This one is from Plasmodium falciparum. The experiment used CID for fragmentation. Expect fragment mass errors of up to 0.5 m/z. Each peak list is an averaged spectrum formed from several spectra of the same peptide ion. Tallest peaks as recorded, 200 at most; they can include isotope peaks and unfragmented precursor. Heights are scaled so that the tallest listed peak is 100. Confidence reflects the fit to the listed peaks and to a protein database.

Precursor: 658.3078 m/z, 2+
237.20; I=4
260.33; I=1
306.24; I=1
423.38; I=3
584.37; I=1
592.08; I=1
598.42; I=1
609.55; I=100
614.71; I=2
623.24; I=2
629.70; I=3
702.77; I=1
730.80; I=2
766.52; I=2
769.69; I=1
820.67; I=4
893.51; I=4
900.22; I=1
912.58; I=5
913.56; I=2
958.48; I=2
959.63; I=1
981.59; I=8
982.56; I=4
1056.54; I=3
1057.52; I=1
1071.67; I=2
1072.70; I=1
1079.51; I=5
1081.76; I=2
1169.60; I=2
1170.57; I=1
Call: HVS[Phospho]FENVYLK
Certainty: almost certain
Also possible: nothing close
Chemical formula: C58H87N14O19P; Explained intensity: 88%; Backbone bonds with an ion: 5 of 9
Fragment ions:
m/z 260.33: y2
m/z 423.38: y3
m/z 912.58: y7
m/z 1079.51: y8
m/z 237.20: b2
m/z 893.51: b7
m/z 1056.54: b8
m/z 1169.60: b9
m/z 981.59: y8-H3PO4
m/z 306.24: b3-H3PO4
m/z 958.48: b8-H3PO4
m/z 1071.67: b9-H3PO4
m/z 609.55: prec-H3PO4++
m/z 913.56: y7 M+1
m/z 959.63: b8-H3PO4 M+1
m/z 982.56: y8-H3PO4 M+1
m/z 1057.52: b8 M+1
m/z 1072.70: b9-H3PO4 M+1
m/z 1170.57: b9 M+1